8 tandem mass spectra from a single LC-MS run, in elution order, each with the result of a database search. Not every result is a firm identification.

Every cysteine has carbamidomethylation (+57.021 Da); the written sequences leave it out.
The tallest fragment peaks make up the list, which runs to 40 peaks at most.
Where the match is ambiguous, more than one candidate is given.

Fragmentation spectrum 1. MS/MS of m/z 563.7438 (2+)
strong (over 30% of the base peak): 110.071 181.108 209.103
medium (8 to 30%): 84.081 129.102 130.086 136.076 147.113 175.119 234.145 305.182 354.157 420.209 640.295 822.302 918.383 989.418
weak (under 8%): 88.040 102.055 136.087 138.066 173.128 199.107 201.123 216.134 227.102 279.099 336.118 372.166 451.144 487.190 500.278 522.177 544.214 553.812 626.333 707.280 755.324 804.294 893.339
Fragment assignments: 147.11 (y1) | 234.15 (y2) | 305.18 (y3) | 420.21 (y4) | 640.30 (y6) | 755.32 (y7) | 918.38 (y8) | 989.42 (y9) | 209.10 (b2) | 372.17 (b3) | 487.19 (b4) | 544.21 (b5) | 707.28 (b6) | 822.30 (b7) | 893.34 (b8) | 129.10 (y1-H2O) | 130.09 (y1-NH3) | 216.13 (y2-H2O) | 354.16 (b3-H2O) | 804.29 (b7-H2O) | 181.11 (a2) | 279.10 (YD internal) | 336.12 (YDG internal) | 451.14 (DGYD internal) | 84.08 (immonium K-NH3) | 88.04 (immonium D) | 110.07 (immonium H) | 136.08 (immonium Y)
Likeliest peptide: HAYDGYDASK
Assignment confidence: 99%
Competing matches: none in contention

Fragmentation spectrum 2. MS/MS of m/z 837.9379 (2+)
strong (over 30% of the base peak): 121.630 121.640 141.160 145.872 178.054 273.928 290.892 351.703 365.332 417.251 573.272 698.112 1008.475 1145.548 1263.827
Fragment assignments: 1008.48 (y9) | 1145.55 (y10) | 573.27 (y10^2+) | 417.25 (b4)
Likeliest peptide: AVVFIHPTHPADTNR
Assignment confidence: 60%
Competing matches: none in contention

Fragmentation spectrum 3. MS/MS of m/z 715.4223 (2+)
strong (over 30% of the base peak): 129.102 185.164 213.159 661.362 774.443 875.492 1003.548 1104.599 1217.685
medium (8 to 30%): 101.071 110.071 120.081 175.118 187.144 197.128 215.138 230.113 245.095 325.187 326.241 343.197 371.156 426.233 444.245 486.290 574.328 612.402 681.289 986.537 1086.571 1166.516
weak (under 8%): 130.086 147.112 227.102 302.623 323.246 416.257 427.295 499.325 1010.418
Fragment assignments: 175.12 (y1) | 416.26 (y4) | 574.33 (y6) | 661.36 (y7) | 774.44 (y8) | 875.49 (y9) | 1003.55 (y10) | 1104.60 (y11) | 1217.69 (y12) | 213.16 (b2) | 326.24 (b3) | 427.30 (b4) | 185.16 (a2) | 187.14 (IT-CO internal) | 197.13 (IT-H2O internal) | 215.14 (IT internal) | 230.11 (TQ internal) | 325.19 (ITQ-H2O internal) | 343.20 (ITQ internal) | 444.25 (ITQT internal) | 101.07 (immonium Q)
Likeliest peptide: LVITQTISGTGALR
Assignment confidence: 99%
Competing matches: none in contention

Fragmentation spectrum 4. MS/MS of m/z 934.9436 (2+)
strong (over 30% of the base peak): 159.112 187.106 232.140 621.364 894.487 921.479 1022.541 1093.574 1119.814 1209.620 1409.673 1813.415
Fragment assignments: 232.14 (y2) | 621.36 (y5) | 894.49 (y7) | 1022.54 (y8) | 1093.57 (y9) | 1409.67 (y12) | 187.11 (b2) | 159.11 (a2)
Likeliest peptide: SVSADNSDAQSWYLLGR
Assignment confidence: 90%
Competing matches: none in contention

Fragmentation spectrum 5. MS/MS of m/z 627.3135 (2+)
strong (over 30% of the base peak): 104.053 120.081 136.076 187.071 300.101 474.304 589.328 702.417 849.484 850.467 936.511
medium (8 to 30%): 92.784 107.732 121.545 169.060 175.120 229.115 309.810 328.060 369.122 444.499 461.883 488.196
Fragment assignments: 175.12 (y1) | 474.30 (y4) | 589.33 (y5) | 702.42 (y6) | 849.48 (y7) | 936.51 (y8) | 187.07 (b2) | 169.06 (b2-H2O) | 300.10 (b3-H2O) | 104.05 (immonium M) | 120.08 (immonium F)
Likeliest peptide: EGMSFLDLSVR
Assignment confidence: 99%
Competing matches: none in contention

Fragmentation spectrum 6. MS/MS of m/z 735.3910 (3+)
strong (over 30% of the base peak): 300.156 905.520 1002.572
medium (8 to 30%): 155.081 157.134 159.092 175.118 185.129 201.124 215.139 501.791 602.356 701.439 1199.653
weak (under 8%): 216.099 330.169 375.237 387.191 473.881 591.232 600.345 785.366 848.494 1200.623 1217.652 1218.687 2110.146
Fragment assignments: 175.12 (y1) | 375.24 (y3) | 602.36 (y5) | 701.44 (y6) | 848.49 (y7) | 905.52 (y8) | 1002.57 (y9) | 501.79 (y9^2+) | 1217.65 (y11) | 185.13 (b2) | 300.16 (b3) | 1199.65 (y11-H2O) | 1200.62 (y11-NH3) | 157.13 (a2) | 155.08 (PG internal) | 201.12 (SL internal) | 215.14 (IT internal) | 216.10 (NT internal)
Likeliest peptide: ALDITGESSLNTPGFVNISLR
Assignment confidence: 99%
Competing matches: none in contention

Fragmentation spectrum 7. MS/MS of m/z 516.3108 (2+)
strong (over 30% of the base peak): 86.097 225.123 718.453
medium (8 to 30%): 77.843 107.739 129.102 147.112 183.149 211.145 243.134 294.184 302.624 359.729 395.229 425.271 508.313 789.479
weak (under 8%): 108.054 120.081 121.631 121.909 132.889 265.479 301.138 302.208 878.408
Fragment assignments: 147.11 (y1) | 294.18 (y2) | 395.23 (y3) | 508.31 (y4) | 718.45 (y6) | 359.73 (y6^2+) | 789.48 (y7) | 243.13 (b2) | 129.10 (y1-H2O) | 225.12 (b2-H2O) | 183.15 (PI-CO internal) | 211.15 (PI internal) | 86.10 (immonium L/I) | 120.08 (immonium F)
Likeliest peptide: [Acetyl]-SIAPIITFK
Assignment confidence: 99%
Competing matches: none in contention

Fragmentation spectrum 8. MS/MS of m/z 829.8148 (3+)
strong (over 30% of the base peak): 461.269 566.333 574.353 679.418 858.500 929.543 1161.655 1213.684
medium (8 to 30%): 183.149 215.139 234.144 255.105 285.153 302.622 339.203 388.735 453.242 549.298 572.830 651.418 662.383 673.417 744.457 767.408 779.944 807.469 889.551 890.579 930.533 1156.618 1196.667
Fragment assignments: 234.14 (y2) | 461.27 (y5) | 574.35 (y6) | 673.42 (y7) | 744.46 (y8) | 858.50 (y9) | 929.54 (y10) | 1213.68 (y13) | 339.20 (b3) | 453.24 (b4) | 566.33 (b5) | 679.42 (b6) | 889.55 (b8) | 1161.66 (b11) | 1196.67 (y13-NH3) | 549.30 (b5-NH3) | 662.38 (b6-NH3) | 183.15 (a2) | 651.42 (a6) | 285.15 (IGN internal)
Likeliest peptide: LPQNLLPIQSGIGNIANAVIGGLSK
Assignment confidence: 99%
Competing matches: none in contention

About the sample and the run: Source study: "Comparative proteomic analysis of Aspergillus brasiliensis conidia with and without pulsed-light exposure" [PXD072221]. In terms of species, the sample is from Aspergillus brasiliensis CBS 101740. Recorded for this sample: strain: CBS 101740; material: conidia; treatment: pulsed light; dose: 1.24 J/cm2. Protein digestion was performed with trypsin. Which instrument? Q Exactive HF.